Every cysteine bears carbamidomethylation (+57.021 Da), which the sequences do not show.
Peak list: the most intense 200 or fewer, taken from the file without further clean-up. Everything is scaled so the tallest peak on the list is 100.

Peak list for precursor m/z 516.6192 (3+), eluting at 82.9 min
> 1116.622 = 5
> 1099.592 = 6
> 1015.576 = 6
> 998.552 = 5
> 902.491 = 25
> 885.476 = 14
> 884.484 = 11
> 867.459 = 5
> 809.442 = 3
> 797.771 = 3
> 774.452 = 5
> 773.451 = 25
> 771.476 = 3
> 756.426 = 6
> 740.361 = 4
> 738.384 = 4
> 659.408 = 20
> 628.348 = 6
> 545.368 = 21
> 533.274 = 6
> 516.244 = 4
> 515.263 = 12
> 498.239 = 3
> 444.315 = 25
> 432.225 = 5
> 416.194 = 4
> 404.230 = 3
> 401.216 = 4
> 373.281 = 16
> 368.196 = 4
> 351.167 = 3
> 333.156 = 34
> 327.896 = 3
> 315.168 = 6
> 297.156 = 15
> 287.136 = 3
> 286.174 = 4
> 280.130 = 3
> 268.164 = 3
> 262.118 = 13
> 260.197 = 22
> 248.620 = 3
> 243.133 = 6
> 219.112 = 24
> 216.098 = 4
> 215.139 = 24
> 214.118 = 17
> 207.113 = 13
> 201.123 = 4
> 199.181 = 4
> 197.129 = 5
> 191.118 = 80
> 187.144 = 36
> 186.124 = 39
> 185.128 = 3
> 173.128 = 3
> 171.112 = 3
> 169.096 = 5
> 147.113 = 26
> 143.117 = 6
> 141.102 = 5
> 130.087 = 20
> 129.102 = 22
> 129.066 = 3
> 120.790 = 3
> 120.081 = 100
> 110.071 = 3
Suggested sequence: AFNVTLENNTALLK
ID confidence: 0.99
Chemical formula: C69H114N18O22 | Share of listed intensity explained: 87% | Backbone bonds with an ion: 12 of 13 | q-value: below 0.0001 | Taxon: Bacillus subtilis
Fragment assignments:
mz,ion
120.081,Imm-F
129.102,y1-H2O
130.087,y1-NH3
147.113,y1
173.128,int. VT-CO
185.128,int. AL
186.124,int. NV-CO
187.144,y3^2
191.118,a2
197.129,int. TL-H2O
201.123,int. VT
214.118,int. NV
215.139,int. TL
216.098,int. NT
219.112,b2
243.133,int. LE
260.197,y2
262.118,int. FN
268.164,int. TAL-H2O
286.174,int. TAL
287.136,int. NTA
297.156,int. NVT-H2O
315.168,int. NVT
333.156,b3
373.281,y3
404.230,a4
432.225,b4
444.315,y4
533.274,b5
545.368,y5
628.348,b6-H2O
659.408,y6
756.426,y7-NH3
773.451,y7
774.452,y7 isotope
884.484,y8-H2O
885.476,y8-NH3
902.491,y8
998.552,y9-NH3
1015.576,y9
1099.592,y10-NH3
1116.622,y10

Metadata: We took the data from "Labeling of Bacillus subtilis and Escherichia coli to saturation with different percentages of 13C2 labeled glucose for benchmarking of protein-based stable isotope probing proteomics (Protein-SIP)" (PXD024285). The study's record names Escherichia coli and Bacillus subtilis subsp. subtilis 6051-HGW. Digested with trypsin. Instrument and fragmentation method: Q Exactive Plus, HCD.